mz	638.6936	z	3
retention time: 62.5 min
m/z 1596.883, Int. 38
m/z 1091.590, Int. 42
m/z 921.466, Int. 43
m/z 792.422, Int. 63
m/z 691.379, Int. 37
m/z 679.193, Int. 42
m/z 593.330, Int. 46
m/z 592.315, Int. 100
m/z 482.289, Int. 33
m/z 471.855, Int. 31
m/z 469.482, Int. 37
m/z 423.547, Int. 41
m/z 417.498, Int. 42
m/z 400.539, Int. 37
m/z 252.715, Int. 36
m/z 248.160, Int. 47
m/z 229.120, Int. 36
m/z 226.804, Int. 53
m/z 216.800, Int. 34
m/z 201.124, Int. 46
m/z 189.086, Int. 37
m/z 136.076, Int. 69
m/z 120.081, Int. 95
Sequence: LDVAPLTLGIETVGGVMTK
Estimated probability: 0.90
Alternative assignments: none
Modified residues: none; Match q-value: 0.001; Neutral mass: 1913.059 Da
Annotated peaks:
mz,ion
248.160,y2+
592.315,y6+
691.379,y7+
792.422,y8+
921.466,y9+
1091.590,y11+
229.120,b2+
201.124,a2+

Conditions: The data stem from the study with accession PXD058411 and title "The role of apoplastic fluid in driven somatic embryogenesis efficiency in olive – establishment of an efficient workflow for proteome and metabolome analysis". Biological source: Olea europaea subsp. europaea. The study develops a workflow to analyse proteins and metabolites secreted by olive embryogenic cultures into their liquid conditioned medium, to explore factors affecting somatic embryogenesis competence. Secreted proteins were concentrated by lyophilization, precipitated, and identified by LC-MS/MS, while metabolites were profiled by NMR against fresh control medium. Sample conditions: strain: cultivar Galega vulgar, embryogenic line; material: conditioned culture medium (secretome). Protein cleavage by trypsin. Recorded on Orbitrap Exploris 240.